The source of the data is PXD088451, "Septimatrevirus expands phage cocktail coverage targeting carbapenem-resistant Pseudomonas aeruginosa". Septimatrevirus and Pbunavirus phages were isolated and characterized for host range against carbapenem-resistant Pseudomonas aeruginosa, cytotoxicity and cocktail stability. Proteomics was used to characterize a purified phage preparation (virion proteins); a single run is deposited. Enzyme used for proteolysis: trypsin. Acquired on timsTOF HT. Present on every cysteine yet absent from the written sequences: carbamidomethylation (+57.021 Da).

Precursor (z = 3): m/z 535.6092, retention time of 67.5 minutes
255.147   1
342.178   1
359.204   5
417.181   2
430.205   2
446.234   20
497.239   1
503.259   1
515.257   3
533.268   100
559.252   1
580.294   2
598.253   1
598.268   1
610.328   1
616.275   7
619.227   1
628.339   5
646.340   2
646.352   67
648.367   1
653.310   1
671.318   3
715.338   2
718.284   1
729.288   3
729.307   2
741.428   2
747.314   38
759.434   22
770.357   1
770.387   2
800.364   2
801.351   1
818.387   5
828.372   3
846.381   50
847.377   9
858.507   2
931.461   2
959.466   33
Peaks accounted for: 359.20 (y3 +SPR), 446.23 (y4 +S), 533.27 (y5 +S), 646.35 (y6 +L), 759.43 (y7 +L), 858.51 (y8 +V), 430.21 (b3 +KDW), 559.25 (b4 +E), 616.28 (b5 +G), 747.31 (b6 +M), 846.38 (b7 +V), 959.47 (b8 +L), 580.29 (b10^2 +LS), 255.15 (y2-NH3), 342.18 (y3-NH3), 515.26 (y5-H2O), 628.34 (y6-H2O), 741.43 (y7-H2O), 598.27 (b5-H2O), 729.31 (b6-H2O), 828.37 (b7-H2O), 818.39 (a7), 417.18 (int EGMV), 847.38 (b7 isotope)
Possible identities:
1. KDWEGMVLLSSSPR | near certain
Chemical formula: C70H113N19O22S; Calculated monoisotopic mass: 1603.8028 Da; Bond coverage: 9 of 13